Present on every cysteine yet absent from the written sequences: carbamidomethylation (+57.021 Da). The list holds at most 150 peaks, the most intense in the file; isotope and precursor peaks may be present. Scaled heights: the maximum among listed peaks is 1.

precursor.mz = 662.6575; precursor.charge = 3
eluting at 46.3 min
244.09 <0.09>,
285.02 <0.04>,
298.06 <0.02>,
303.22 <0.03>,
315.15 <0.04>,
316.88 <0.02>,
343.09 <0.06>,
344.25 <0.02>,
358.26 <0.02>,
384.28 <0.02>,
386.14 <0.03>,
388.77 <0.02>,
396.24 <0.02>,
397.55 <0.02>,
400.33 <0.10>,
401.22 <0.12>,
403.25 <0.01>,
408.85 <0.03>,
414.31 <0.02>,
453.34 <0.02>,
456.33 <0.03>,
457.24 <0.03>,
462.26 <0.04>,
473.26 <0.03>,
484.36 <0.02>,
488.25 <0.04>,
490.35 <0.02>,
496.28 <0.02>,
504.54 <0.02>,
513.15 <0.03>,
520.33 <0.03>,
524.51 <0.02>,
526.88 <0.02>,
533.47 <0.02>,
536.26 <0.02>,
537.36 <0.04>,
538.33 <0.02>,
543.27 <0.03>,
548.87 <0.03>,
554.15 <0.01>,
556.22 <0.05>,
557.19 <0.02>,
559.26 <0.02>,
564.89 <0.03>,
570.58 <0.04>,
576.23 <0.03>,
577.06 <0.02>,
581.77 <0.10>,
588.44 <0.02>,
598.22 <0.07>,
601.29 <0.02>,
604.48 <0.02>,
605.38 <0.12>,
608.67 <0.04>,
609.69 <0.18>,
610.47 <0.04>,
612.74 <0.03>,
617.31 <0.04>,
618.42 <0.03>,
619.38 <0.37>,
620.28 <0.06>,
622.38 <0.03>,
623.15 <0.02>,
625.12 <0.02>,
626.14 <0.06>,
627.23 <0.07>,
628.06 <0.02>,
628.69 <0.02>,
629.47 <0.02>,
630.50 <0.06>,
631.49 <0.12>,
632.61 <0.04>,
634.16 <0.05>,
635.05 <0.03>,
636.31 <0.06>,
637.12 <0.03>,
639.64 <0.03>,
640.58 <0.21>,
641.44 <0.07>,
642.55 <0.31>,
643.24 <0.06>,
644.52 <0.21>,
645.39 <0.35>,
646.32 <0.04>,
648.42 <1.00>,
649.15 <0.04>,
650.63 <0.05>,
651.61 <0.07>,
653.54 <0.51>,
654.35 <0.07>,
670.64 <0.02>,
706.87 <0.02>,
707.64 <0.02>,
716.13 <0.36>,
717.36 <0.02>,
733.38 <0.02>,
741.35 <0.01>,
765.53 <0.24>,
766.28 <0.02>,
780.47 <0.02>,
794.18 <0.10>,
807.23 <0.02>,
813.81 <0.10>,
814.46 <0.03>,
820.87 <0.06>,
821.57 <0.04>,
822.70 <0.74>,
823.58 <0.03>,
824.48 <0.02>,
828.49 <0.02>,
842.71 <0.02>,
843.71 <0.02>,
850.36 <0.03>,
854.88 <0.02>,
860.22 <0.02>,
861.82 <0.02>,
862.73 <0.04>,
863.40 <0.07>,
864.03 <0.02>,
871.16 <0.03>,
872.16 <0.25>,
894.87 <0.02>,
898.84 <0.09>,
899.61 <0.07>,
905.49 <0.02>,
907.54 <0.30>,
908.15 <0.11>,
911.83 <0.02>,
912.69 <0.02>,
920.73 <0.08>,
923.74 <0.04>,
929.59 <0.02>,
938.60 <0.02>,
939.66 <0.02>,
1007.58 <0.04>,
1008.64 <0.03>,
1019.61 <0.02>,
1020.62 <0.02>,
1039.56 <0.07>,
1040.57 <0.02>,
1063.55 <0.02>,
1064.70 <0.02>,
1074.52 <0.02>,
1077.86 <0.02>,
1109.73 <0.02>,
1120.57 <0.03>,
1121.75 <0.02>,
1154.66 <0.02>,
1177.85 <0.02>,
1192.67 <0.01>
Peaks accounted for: 244.09 [b2], 303.22 [y3], 315.15 [a3], 343.09 [b3], 400.33 [y4], 537.36 [y5], 538.33 [y5 isotope], 556.22 [b5], 581.77 [y15+++], 605.38 [y16+++], 648.42 [y6-H2O], 716.13 [y12++], 765.53 [y13++], 794.18 [b13++ or y7], 813.81 [y14-H2O++ or y14-NH3++], 822.70 [y14++], 872.16 [y15++], 898.84 [y16-H2O++ or y16-NH3++], 907.54 [y16++]
Interpretation: (carb)-EAVNVYKTDEQEHPGVK
Probability correct: 0.90
Alternative assignments: -
Modified residues: carbamylation on the N-terminus
Elemental formula: C85H132N24O31
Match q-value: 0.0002
Protein: Sulfate adenylyltransferase (sat, O34764)
Residues: 119-135
Observed mass: 1984.951 Da

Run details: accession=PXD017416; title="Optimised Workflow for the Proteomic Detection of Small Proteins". The origin of the sample is Bacillus subtilis subsp. subtilis str. 168. Conditions of this sample: strain: 168 trp+; material: cells; extract: Lys-C digest; method: LTQ Orbitrap Elite, CID. The peptide ions were fragmented by CID. Fragment m/z values are accurate only to about 0.5.